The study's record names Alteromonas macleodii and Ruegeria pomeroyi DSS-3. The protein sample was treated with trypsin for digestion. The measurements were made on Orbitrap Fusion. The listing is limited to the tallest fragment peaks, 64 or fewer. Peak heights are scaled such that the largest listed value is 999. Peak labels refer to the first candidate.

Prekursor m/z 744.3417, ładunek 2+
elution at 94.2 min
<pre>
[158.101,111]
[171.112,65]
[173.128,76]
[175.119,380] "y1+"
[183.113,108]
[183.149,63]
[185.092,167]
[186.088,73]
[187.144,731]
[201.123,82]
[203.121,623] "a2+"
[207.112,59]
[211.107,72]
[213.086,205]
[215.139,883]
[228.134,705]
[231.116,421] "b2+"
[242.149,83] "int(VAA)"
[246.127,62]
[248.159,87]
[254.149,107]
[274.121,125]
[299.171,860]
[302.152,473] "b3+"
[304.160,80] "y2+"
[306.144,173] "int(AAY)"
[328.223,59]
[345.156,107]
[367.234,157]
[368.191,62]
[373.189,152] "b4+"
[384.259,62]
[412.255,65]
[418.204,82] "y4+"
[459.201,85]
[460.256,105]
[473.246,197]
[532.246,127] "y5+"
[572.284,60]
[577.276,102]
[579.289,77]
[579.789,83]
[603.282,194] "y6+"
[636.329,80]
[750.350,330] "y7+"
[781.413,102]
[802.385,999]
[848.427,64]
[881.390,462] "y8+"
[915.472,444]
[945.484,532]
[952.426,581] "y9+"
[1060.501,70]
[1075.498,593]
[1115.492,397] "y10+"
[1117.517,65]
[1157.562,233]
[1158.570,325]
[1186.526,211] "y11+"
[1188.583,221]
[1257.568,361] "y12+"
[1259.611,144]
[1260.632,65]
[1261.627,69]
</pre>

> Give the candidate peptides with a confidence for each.
MVAAYAMFANGGER (confident, 99%)